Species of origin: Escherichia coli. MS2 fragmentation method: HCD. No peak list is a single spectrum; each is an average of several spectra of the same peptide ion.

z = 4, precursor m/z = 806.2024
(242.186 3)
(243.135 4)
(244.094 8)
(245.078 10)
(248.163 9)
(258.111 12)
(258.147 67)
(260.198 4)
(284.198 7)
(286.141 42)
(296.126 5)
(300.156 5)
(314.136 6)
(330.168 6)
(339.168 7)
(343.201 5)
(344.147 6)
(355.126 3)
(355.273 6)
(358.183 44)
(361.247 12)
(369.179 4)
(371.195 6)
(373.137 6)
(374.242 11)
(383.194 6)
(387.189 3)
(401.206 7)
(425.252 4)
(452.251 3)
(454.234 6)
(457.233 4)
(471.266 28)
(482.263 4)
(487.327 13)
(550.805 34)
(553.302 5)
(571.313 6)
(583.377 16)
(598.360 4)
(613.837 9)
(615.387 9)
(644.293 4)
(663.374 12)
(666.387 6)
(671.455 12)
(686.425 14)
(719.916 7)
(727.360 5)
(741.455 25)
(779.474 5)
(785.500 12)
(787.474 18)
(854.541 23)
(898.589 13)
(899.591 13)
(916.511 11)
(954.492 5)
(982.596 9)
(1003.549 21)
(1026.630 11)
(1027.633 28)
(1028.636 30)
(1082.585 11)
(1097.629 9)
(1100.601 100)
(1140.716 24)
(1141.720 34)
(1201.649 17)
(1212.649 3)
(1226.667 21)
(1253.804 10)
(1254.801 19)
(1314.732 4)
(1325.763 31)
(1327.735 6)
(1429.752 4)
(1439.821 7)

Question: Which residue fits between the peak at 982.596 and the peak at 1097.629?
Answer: Observed 115.033, residue mass 115.027, matched to aspartate (D).

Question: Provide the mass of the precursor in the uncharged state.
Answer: 3220.780 Da, i.e. (m/z − 1.00728) × 4.

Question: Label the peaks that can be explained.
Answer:
  242.186 b2
  244.094 int. QD
  245.078 int. DE
  258.111 int. AAD
  260.198 y2
  284.198 int. LVA
  286.141 int. TPS
  296.126 int. PSE-H2O
  300.156 int. ADL
  314.136 int. PSE
  330.168 int. DLT
  344.147 int. DEV
  355.126 int. QDE-H2O
  355.273 b3
  371.195 int. AADL
  373.137 int. QDE
  374.242 y3
  387.189 int. DLSA
  401.206 int. ADLT
  457.233 int. DEVI
  487.327 y4
  550.805 y10²⁺
  598.360 y5-NH3
  613.837 b11²⁺
  615.387 y5
  663.374 b12²⁺
  686.425 y6
  719.916 b13²⁺
  741.455 b7
  787.474 y7
  854.541 b8
  916.511 y8
  982.596 b9
  1003.549 y9
  1082.585 y10-H2O
  1097.629 b10
  1100.601 y10
  1201.649 y11
  1226.667 b11
  1314.732 y12
  1429.752 y13

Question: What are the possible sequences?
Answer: KIIDLSAIQDEVILVAADLTPSETAQLNLK, secure, 99%

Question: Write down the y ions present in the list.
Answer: y2, y3, y4, y5, y6, y7, y8, y9, y10, y11, y12 and y13.

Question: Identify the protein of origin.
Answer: Phosphoenolpyruvate-protein phosphotransferase (ptsI, P08839), residues 145 to 174.